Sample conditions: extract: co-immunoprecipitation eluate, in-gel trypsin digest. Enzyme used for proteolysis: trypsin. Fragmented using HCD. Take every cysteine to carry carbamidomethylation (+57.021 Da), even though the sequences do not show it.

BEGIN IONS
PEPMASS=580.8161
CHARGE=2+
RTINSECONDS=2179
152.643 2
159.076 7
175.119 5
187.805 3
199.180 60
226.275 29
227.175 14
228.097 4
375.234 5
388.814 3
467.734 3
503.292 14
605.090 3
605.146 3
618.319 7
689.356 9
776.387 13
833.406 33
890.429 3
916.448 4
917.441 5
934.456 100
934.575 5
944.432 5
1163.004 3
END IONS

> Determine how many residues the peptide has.
Its length is 11 residues.

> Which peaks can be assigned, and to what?
934.456 = y9, 199.180 = a2, 833.406 = y8, 227.175 = b2, 503.292 = y4, 776.387 = y7, 689.356 = y6, 618.319 = y5, 159.076 = internal TG, 175.119 = y1, 375.234 = y3, 916.448 = y9-H2O, 467.734 = y9++

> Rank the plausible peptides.
- LITGSADQTVR (prob. 99%)

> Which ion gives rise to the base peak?
At m/z 934.456: y9, corresponding to the last 9 residues (TGSADQTVR), charge 1+.

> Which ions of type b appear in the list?
b2.

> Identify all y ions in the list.
y1, y3, y4, y5, y6, y7, y8 and y9.